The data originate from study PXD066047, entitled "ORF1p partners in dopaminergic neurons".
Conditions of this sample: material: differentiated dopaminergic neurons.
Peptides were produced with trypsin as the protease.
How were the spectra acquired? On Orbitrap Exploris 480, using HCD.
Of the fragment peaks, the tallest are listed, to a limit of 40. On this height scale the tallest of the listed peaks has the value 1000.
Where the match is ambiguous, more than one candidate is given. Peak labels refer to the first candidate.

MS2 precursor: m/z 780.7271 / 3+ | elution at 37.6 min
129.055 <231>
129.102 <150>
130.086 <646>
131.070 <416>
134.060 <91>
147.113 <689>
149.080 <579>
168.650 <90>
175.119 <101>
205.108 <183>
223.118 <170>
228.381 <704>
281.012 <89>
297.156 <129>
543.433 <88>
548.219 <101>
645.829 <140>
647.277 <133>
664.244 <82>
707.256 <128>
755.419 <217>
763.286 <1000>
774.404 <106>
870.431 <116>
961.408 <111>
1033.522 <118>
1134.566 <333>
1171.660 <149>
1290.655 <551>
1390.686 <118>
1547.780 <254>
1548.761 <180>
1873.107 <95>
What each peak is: y1 = 175.12, y12(2+) = 645.83, y7 = 755.42, precursor-H2O(3+) = 774.40, y8 = 870.43, y9 = 1033.52, y10 = 1134.57, y12 = 1290.66
Proposed sequence: KYSQGN(deam)VTAVGVTYDGHTALTR with an M+1 precursor [65%]; else KYSQ(deam)GNVTAVGVTYDGHTALTR with an M+1 precursor [15%]; else KYSQGNVTAVGVTYDGHTALTR with an M+2 precursor [5%]